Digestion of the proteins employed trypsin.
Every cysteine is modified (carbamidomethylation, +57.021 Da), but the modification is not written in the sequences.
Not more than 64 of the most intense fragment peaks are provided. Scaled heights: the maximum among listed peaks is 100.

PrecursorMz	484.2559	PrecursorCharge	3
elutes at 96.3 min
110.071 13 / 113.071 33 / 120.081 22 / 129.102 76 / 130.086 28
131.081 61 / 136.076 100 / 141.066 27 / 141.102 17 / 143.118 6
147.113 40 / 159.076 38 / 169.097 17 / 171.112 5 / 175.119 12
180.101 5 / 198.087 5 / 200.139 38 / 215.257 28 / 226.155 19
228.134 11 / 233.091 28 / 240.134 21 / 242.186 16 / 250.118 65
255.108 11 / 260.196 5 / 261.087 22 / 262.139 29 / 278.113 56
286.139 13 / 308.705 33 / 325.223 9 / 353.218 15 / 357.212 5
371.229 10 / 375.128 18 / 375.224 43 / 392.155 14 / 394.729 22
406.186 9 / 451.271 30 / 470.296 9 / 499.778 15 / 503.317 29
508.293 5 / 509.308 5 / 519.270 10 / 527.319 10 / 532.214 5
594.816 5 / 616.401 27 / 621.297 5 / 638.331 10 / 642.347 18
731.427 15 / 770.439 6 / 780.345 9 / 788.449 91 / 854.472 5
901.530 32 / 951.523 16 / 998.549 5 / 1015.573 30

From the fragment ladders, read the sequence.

Precursor: m/z 484.2559; charge: 3+; neutral mass: 1449.746 Da.

Reading the y ions from the C-terminus, with water plus a proton (19.018) as the start:
y1 147.113: +128.095 = K
y2 262.139: +115.026 = D
y3 375.224: +113.085 = L/I
y4 503.317: +128.093 = K
y5 616.401: +113.084 = L/I
y6 731.427: +115.026 = D
y7 788.449: +57.022 = G
y8 901.530: +113.081 = L/I
y9 1015.573: +114.043 = N
Remaining mass between the last y ion and MH+: 435.18 = residues left unassigned

Reading, N- to C-terminus: <435.18>NLGDLKLDK (unresolved stretches are given as masses). L stands for leucine or isoleucine, which have the same mass.

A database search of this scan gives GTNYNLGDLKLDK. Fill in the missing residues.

435.18 Da is GTNY, whose residues add up to 435.175.
The whole peptide comes to 1449.746 Da, against 1449.746 measured.

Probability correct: 0.99
Explained peaks: {"129.102": "y1-H2O", "130.086": "y1-NH3", "131.081": "a2", "136.076": "imm. Y", "141.066": "b2-H2O", "143.118": "internal-LG-CO", "147.113": "y1", "159.076": "b2", "171.112": "internal-LG", "200.139": "internal-NL-CO", "228.134": "internal-NL", "242.186": "internal-LK", "250.118": "internal-NY-CO", "255.108": "b3-H2O", "262.139": "y2", "278.113": "internal-NY", "286.139": "internal-LGD", "308.705": "y5++", "357.212": "y3-H2O", "375.224": "y3", "392.155": "internal-NYN", "394.729": "y7++", "451.271": "y8++", "470.296": "internal-DLKL", "499.778": "y9-NH3++", "503.317": "y4", "508.293": "y9++", "532.214": "b5-H2O", "616.401": "y5", "638.331": "y11-NH3++", "731.427": "y6", "770.439": "y7-H2O", "788.449": "y7", "901.530": "y8", "998.549": "y9-NH3", "1015.573": "y9"}